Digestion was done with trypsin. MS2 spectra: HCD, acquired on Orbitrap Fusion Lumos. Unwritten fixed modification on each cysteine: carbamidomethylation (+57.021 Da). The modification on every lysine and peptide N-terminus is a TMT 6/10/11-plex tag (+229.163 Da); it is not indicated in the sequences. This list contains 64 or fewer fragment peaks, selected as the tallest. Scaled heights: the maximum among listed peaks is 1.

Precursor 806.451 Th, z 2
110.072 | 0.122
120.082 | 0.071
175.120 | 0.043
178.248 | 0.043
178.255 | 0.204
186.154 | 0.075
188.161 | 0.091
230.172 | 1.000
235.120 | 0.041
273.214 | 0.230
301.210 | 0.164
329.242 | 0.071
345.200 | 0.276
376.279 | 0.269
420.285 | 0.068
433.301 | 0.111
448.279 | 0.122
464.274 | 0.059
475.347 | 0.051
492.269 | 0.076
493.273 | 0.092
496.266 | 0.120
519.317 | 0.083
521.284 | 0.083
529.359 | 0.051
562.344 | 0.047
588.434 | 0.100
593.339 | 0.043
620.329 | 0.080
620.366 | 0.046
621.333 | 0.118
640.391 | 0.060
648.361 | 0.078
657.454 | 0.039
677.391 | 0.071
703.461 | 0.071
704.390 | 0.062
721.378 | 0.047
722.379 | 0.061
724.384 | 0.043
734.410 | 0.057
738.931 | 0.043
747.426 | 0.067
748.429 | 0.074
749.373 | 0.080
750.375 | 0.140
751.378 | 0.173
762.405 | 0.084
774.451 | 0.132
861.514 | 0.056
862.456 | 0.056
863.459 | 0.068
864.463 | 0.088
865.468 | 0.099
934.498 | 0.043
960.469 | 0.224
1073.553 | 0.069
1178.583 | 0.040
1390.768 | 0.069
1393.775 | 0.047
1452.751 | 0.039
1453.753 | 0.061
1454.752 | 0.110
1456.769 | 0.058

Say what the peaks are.
120.082 → imm(F)
230.172 → whole tag
273.214 → a(1)+
301.210 → b(1)+
376.279 → y(1)+
420.285 → a(2)+
448.279 → b(2)+
475.347 → y(2)+
519.317 → b(3)+
588.434 → y(3)+
620.366 → a(4)+
648.361 → b(4)+
703.461 → y(4)+
734.410 → a(5)+
762.405 → b(5)+
774.451 → parent-CH4SO++
960.469 → b(7)-CH4SO+
1073.553 → b(8)-CH4SO+

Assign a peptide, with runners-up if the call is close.
#1 AFAENM(ox)DLVK: 0.99

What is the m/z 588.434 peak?
Ion y(3)+ is the peak at m/z 588.434: the last 3 residues (LVK), charge 1+.